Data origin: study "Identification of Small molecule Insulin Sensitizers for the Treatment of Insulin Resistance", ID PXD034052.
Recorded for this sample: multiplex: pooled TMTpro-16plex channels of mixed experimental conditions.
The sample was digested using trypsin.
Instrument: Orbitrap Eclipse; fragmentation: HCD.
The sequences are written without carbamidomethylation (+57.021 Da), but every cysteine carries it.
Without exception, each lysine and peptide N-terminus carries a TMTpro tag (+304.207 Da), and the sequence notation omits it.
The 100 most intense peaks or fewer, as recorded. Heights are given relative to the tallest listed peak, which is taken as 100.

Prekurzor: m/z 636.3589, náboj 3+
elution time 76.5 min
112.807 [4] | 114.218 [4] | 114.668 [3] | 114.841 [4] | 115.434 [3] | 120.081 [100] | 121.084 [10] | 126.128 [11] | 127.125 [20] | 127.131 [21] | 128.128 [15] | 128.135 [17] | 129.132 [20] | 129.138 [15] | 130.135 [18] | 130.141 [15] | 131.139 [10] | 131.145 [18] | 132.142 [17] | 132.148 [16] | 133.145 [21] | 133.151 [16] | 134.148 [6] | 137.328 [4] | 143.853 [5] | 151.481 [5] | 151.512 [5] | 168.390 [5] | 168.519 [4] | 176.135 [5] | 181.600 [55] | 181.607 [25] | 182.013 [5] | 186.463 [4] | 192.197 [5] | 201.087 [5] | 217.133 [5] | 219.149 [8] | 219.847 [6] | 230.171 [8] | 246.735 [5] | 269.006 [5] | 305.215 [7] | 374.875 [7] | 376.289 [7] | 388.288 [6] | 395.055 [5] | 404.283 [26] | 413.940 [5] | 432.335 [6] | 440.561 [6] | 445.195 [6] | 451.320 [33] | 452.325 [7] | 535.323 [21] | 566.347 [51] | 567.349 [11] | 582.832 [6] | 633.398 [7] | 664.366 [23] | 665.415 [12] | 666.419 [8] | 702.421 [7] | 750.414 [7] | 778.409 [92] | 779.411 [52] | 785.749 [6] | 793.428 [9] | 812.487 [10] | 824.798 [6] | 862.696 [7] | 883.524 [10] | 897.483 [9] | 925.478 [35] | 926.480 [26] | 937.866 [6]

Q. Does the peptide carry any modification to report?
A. No modifications to list.

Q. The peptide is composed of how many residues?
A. Residue count: 11.

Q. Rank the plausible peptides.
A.
1) VMENFVAFVDK (confidence 0.99)

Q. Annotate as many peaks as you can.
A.
| m/z | ion |
|---|---|
| 120.081 | imm(F) |
| 778.409 | b4 |
| 779.411 | b4 13C |
| 566.347 | y2 |
| 925.478 | b5 |
| 451.320 | y1 |
| 926.480 | b5 13C |
| 404.283 | b1 |
| 664.366 | b3 |
| 127.131 | reporter |
| 535.323 | b2 |
| 133.145 | reporter |
| 127.125 | reporter |
| 129.132 | reporter |
| 130.135 | reporter |
| 131.145 | reporter |
| 128.135 | reporter |
| 132.142 | reporter |
| 133.151 | reporter |
| 132.148 | reporter |
| 128.128 | reporter |
| 129.138 | reporter |
| 130.141 | reporter |
| 665.415 | y3 |
| 126.128 | reporter |
| 567.349 | y2 13C |
| 131.139 | reporter |
| 883.524 | y5 |
| 812.487 | y4 |
| 121.084 | imm(F) 13C |
| 897.483 | a5 |
| 666.419 | y3 13C |
| 305.215 | whole tag |
| 376.289 | a1 |
| 750.414 | a4 |
| 452.325 | y1 13C |
| 134.148 | reporter |